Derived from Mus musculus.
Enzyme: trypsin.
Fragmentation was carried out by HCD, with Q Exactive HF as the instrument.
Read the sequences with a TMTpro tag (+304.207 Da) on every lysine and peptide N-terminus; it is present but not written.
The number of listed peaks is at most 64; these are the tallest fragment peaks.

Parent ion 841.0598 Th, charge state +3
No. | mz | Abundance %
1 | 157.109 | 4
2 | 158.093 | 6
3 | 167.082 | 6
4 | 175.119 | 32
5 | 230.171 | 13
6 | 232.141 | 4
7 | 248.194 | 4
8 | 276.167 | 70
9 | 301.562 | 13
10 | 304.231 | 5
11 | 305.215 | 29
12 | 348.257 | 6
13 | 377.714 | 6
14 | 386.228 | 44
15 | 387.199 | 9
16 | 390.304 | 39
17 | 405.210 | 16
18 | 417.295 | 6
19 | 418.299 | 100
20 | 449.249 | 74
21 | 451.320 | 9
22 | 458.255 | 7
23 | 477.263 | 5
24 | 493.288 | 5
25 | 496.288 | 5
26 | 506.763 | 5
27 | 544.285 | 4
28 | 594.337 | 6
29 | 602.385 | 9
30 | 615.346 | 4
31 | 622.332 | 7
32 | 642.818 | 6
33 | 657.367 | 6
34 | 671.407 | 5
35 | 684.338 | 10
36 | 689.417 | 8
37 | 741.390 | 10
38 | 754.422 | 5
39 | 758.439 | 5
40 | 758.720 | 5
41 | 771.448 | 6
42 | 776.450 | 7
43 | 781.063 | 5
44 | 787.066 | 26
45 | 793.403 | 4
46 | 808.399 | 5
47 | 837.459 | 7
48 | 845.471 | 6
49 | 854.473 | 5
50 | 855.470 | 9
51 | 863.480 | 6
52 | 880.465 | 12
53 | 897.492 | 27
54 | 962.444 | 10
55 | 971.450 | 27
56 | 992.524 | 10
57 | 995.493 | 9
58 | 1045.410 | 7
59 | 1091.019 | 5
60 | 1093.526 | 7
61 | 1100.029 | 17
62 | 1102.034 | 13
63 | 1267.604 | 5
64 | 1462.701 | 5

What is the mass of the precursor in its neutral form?
Evaluating 3 × (m/z − 1.00728) gives 2520.158 Da.

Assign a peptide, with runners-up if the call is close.
LPSSSSEM[Oxidation]GSQDGS[Phospho]PLRETR
Confidence: 0.99

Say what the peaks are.
mz,ion
175.119,y1
276.167,y2
405.210,y3
771.448,y6
386.228,y6²⁺
418.299,b1
602.385,b3
689.417,b4
776.450,b5
863.480,b6
992.524,b7
157.109,y1-H2O
158.093,y1-NH3
387.199,y3-H2O
544.285,y4-NH3
657.367,y5-NH3
754.422,y6-NH3
377.714,y6-NH3²⁺
897.492,y8-H3PO4
449.249,y8-H3PO4²⁺
506.763,y9-H3PO4²⁺
642.818,y12-H3PO4²⁺
671.407,b4-H2O
758.439,b5-H2O
845.471,b6-H2O
1462.701,b12-CH4SO
390.304,a1
808.399,precursor-H3PO4³⁺
496.288,internal PLRE
305.215,cleaved tag